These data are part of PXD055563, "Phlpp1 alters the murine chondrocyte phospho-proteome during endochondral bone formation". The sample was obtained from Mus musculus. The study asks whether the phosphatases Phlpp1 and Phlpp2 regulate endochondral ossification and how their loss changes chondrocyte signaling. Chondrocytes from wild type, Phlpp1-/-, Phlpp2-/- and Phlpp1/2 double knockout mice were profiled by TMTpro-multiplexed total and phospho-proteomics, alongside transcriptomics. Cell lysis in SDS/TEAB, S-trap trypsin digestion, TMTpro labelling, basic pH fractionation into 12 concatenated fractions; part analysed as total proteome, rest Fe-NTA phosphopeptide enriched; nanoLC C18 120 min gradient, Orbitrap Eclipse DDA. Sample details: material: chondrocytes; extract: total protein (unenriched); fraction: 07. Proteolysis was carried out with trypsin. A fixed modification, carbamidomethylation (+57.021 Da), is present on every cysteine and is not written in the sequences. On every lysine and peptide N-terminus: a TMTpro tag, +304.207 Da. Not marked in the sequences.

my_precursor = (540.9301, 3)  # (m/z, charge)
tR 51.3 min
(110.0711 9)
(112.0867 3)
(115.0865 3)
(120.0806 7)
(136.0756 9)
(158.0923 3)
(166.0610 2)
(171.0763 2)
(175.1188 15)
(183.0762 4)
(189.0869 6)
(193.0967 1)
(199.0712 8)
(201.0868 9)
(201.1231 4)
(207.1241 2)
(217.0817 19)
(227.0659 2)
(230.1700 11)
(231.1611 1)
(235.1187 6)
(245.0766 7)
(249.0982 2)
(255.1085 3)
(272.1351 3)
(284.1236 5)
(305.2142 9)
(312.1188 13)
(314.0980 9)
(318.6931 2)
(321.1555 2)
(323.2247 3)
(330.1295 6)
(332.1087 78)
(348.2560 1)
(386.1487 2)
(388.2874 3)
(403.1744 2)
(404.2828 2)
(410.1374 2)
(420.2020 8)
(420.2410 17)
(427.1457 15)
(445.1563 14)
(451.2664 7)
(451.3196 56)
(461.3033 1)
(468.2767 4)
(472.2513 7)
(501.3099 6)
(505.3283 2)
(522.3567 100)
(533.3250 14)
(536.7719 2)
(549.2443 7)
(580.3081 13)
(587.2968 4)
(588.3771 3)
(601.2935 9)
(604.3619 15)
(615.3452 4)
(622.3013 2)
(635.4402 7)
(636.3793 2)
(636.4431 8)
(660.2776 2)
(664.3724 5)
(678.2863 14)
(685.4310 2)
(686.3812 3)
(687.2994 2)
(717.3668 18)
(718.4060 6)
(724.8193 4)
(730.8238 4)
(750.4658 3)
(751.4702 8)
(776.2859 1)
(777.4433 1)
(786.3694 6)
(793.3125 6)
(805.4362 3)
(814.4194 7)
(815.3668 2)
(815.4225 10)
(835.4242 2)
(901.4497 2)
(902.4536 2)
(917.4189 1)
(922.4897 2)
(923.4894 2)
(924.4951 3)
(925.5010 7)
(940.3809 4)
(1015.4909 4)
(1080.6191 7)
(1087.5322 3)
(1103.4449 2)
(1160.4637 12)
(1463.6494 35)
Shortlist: {"RGYFDEEMNR": "almost certain, 99%"}
Molecular formula: C63[13C]7H106N18[15N]2O22S | Monoisotopic mass: 1619.7687 Da | Matched intensity: 17% | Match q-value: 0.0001 | Protein's organism: Mus musculus | Measured neutral mass: 1619.768 Da | Order not fixed by the main ion series: M8-N9
Ion assignments: 175.1188 [y1+] | 420.2020 [y3+] | 549.2443 [y4+] | 678.2863 [y5+] | 793.3125 [y6+] | 940.3809 [y7+] | 1103.4449 [y8+] | 1160.4637 [y9+] | 231.1611 [b1++] | 472.2513 [b5++] | 536.7719 [b6++] | 601.2935 [b7++] | 158.0923 [y1-NH3+] | 272.1351 [y2-NH3+] | 403.1744 [y3-NH3+] | 660.2776 [y5-H2O+] | 776.2859 [y6-NH3+] | 501.3099 [b2-NH3+] | 664.3724 [b3-NH3+] | 112.0867 [R-NH3 immonium] | 120.0806 [F immonium] | 136.0756 [Y immonium] | 305.2142 [whole tag]
Likely interfering peptide: DIANSPHELYR, charge 3, m/z 540.29; its peaks: 451.2664 [y3+] | 533.3250 [b2+] | 580.3081 [y4+] | 604.3619 [b3+] | 717.3668 [y5+] | 718.4060 [b4+] | 805.4362 [b5+] | 814.4194 [y6+] | 901.4497 [y7+] | 1015.4909 [y8+]